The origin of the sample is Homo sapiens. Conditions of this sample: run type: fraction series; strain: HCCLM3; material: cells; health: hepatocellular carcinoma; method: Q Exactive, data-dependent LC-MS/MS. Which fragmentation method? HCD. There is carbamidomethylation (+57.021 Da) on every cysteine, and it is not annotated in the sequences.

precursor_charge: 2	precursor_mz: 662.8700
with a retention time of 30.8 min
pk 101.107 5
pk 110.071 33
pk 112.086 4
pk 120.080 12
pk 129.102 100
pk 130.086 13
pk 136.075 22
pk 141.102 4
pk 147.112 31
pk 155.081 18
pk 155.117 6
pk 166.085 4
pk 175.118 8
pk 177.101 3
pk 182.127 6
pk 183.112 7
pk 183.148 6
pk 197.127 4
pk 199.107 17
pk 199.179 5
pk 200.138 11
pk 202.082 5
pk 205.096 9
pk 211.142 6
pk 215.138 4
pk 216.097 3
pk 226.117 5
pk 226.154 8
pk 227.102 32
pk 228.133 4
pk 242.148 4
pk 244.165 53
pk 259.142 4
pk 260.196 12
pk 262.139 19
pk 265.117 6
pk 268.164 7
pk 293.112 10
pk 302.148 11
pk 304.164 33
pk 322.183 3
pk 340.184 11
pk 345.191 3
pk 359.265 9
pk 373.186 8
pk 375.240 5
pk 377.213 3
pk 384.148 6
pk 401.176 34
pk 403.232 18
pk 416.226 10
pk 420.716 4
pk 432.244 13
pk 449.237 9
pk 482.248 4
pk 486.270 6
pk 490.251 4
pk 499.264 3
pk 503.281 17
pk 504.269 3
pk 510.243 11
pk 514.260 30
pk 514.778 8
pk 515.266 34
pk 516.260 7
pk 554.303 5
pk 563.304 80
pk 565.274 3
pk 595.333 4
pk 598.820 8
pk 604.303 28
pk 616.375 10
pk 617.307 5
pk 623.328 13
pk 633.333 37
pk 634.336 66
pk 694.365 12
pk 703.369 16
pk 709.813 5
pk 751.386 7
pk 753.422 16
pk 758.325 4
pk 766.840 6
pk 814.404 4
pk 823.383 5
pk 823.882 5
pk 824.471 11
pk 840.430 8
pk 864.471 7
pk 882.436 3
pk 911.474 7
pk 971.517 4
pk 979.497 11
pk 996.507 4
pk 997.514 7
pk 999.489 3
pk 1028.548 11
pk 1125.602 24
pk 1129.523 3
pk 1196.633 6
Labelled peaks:
a1	101.11
imm. H	110.07
imm. F	120.08
y1-H2O	129.10
y1-NH3	130.09
y1	147.11
b2-H2O	182.13
b2-NH3	183.11
b2	200.14
internal APG	226.12
internal LAG	242.15
y2	262.14
internal PGF	302.15
internal APGF	373.19
y7++	377.21
y4	432.24
y9++	486.27
y5	503.28
internal PGFAH	510.24
y10++	514.78
b6-H2O	554.30
y11++	563.30
y12++	598.82
internal PGFAHL	623.33
y7	753.42
y9	971.52
y10	1028.55
y11	1125.60
y12	1196.63
Possible sequences:
#1 KAPGFAHLAGLDK (confident)
Mods: none; Precursor mass error: -3.4 ppm; Share of listed intensity explained: 39%; Backbone bonds with an ion: 9 of 12; Stretches of unproven order: F5-A6, H7-L8, G10-L11